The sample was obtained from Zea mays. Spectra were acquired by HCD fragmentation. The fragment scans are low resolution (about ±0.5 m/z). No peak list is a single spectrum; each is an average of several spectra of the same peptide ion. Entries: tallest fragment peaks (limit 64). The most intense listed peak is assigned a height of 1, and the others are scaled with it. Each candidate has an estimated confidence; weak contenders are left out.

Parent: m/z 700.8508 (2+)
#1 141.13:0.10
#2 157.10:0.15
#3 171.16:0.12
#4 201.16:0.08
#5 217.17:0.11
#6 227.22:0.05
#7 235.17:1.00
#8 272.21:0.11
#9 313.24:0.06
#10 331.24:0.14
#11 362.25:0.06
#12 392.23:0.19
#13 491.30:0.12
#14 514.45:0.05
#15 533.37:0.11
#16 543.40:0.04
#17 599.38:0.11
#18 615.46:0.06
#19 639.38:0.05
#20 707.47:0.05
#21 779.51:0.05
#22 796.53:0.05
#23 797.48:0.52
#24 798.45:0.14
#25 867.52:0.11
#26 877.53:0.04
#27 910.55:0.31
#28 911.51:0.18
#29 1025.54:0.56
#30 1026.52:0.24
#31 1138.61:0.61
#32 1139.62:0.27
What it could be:
1. VYLDLYTDSSPK [almost certain]
Calculated monoisotopic mass: 1399.6871 Da
Intensity explained: 70%
Residues the ladder does not order: V1-Y2, Y6-T7, D8-S9, S10-K12
Peaks accounted for:
#1 141.13:0.10 = ?
#2 157.10:0.15 = ?
#3 171.16:0.12 = ?
#4 201.16:0.08 = ?
#5 217.17:0.11 = ?
#6 227.22:0.05 = y2-NH3
#7 235.17:1.00 = a2
#8 272.21:0.11 = ?
#9 313.24:0.06 = y3-H2O
#10 331.24:0.14 = y3
#11 362.25:0.06 = ?
#12 392.23:0.19 = ?
#13 491.30:0.12 = b4
#14 514.45:0.05 = ?
#15 533.37:0.11 = y5
#16 543.40:0.04 = ?
#17 599.38:0.11 = ?
#18 615.46:0.06 = ?
#19 639.38:0.05 = ?
#20 707.47:0.05 = ?
#21 779.51:0.05 = y7-H2O
#22 796.53:0.05 = ?
#23 797.48:0.52 = y7
#24 798.45:0.14 = y7 isotope
#25 867.52:0.11 = ?
#26 877.53:0.04 = ?
#27 910.55:0.31 = y8
#28 911.51:0.18 = y8 isotope
#29 1025.54:0.56 = y9
#30 1026.52:0.24 = y9 isotope
#31 1138.61:0.61 = y10
#32 1139.62:0.27 = ?